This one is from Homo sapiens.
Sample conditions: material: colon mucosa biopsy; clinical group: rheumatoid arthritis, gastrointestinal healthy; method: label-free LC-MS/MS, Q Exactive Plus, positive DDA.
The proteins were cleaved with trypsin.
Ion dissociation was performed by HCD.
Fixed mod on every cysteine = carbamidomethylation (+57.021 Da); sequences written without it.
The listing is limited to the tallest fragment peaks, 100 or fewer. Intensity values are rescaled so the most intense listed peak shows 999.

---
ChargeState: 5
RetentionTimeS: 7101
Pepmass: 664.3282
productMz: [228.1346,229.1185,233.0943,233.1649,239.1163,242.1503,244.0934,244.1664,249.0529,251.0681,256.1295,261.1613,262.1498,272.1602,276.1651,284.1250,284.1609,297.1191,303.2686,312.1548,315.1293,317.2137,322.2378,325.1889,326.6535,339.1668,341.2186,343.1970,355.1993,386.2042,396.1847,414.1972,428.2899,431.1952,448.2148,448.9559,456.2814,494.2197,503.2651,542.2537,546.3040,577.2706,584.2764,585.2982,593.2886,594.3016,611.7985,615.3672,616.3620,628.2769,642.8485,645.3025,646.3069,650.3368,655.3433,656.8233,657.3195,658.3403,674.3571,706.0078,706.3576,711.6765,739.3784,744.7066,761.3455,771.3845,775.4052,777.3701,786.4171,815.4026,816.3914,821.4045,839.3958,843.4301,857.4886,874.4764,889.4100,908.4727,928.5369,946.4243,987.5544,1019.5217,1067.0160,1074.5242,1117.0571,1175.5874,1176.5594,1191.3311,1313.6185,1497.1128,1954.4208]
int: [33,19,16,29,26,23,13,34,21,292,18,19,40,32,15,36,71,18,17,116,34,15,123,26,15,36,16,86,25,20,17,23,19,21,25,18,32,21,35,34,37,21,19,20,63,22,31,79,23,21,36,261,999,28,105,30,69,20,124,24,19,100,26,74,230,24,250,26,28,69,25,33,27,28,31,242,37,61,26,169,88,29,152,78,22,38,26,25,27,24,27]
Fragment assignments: y2 +SR at 262.1498; y4 +GE at 448.2148; y7 +PSE at 761.3455; y8 +Q at 889.4100; y9 +G at 946.4243; y10 +K at 1074.5242; y11 +T at 1175.5874; y12²⁺ +H at 656.8233; y19²⁺ at 1067.0160; y19³⁺ at 711.6765; y20³⁺ +V at 744.7066; y22³⁺ +PD at 815.4026; b4 at 315.1293; b5 +V at 414.1972; b6 +Q at 542.2537; b7 +I at 655.3433; b16²⁺ at 839.3958; y4-NH3 at 431.1952; b4-H2O at 297.1191; b5-H2O at 396.1847; a5 at 386.2042; int(APD) at 284.1250; int(PDV) at 312.1548; int(VPQ) at 325.1889; int(VQI) at 341.2186; int(PQMH) at 494.2197; int(PQMHV) at 593.2886; y12²⁺ isotope at 657.3195
Proposed peptides: {"GGAEVQIFAPDVPQMHVIDHTKGQPSEGESR via the M+1 peak": "highly likely, 90%"}
Modified residues: none | Chemical formula: C142H222N42O48S | Calculated monoisotopic mass: 3315.5942 Da | Backbone bonds with an ion: 16 of 30 | Protein's organism: Homo sapiens | Measured neutral mass: 3316.605 Da (M+1 peak) | Residues whose order the peaks leave open: G1-E4, F8-A9, P10-D11, P13-H16, V17-D19, P25-E27, G28-E29, S30-R31